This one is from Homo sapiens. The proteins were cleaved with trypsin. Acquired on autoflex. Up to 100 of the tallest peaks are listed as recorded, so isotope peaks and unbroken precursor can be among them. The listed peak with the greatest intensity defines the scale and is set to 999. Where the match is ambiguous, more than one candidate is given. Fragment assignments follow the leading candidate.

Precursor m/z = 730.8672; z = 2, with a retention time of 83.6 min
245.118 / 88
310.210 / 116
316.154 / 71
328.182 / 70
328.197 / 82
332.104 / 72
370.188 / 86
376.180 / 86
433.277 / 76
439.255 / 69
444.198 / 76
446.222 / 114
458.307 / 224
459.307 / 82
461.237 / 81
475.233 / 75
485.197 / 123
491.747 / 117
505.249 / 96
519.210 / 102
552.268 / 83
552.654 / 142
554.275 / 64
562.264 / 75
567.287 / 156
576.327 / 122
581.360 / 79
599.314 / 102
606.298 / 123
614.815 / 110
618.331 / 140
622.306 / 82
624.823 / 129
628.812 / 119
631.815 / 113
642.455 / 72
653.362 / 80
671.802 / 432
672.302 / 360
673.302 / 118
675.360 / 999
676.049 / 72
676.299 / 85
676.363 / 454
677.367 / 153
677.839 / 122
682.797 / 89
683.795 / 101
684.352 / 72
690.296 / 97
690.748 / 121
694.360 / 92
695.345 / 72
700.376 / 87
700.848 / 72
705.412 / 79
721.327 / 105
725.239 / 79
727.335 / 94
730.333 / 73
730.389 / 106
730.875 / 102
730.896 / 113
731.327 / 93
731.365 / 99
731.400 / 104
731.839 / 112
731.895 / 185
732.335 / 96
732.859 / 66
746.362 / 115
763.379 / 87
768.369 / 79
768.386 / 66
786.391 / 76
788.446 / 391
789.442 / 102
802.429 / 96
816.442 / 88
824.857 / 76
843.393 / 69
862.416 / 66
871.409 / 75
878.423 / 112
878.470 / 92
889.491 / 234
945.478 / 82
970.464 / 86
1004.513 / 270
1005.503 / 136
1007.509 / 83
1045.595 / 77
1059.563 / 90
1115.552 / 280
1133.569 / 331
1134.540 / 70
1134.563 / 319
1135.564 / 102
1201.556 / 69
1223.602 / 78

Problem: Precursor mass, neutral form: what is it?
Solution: By the relation M = (m/z − 1.00728) × 2, M is 1459.720 Da.

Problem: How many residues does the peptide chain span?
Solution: Residues: 13.

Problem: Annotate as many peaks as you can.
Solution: y4 458.307; y5 +C(cam) 618.331; y6 +G 675.360; y7 +L 788.446; y8 +T 889.491; y9 +D 1004.513; y10 +E 1133.569; y10^2 567.287; b3 +DVI 328.182; b7 786.391; b8 +G 843.393; y3-NH3 328.197; y10-H2O 1115.552; y11-H2O^2 614.815; b7-H2O 768.369; precursor^2 730.875; y4+i 459.307; y6+i 676.363; y6+2i 677.367; y10+i 1134.563; y10+2i 1135.564

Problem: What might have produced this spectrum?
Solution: DVIEDTLGC(cam)LLGR [very strong, 99%]

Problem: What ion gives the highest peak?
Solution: m/z 675.360 is assigned as y6, that is, the last 6 residues (GCLLGR), charge 1+.

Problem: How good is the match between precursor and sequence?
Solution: The calculated m/z equals 730.8743; accordingly, the error equals -9.7 ppm.

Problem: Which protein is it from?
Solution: Nesprin-1 (SYNE1, Q8NF91), residues 6452 to 6464.